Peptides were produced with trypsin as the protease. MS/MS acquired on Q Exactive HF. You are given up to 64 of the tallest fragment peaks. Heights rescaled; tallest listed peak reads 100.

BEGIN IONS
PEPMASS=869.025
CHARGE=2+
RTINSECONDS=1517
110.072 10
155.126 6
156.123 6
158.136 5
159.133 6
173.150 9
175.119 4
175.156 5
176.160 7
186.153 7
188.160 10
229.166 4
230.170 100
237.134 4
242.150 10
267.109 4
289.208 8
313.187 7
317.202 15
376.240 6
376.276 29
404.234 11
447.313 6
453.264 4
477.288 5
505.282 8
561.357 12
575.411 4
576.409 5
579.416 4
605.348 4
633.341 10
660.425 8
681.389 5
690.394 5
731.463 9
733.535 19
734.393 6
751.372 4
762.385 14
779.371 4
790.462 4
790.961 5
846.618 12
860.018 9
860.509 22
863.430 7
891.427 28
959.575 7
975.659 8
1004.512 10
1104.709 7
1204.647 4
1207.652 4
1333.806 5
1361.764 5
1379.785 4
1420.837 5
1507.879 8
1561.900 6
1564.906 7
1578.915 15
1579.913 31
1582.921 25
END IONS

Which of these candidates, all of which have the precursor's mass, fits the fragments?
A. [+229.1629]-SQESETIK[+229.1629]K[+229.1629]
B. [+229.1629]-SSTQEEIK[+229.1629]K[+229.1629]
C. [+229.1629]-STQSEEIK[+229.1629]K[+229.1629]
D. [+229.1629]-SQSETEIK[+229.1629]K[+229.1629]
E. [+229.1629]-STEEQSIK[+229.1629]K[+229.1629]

[+229.1629]-SSTQEEIK[+229.1629]K[+229.1629], candidate B. Tally of matched b and y ions: 9 for A, 16 for B, 13 for C, 11 for D and 9 for E.

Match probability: 99%
Peak assignments:
230.170 → tag ion
289.208 → a1
317.202 → b1
376.240 → a2
376.276 → y1
404.234 → b2
477.288 → a3
505.282 → b3
605.348 → a4
633.341 → b4
681.389 → b8++
733.535 → y2
734.393 → a5
762.385 → b5
846.618 → y3
860.018 → parent-H2O++
860.509 → parent-NH3++
863.430 → a6
891.427 → b6
975.659 → y4
1004.512 → b7
1104.709 → y5
1333.806 → y7
1361.764 → b8
1420.837 → y8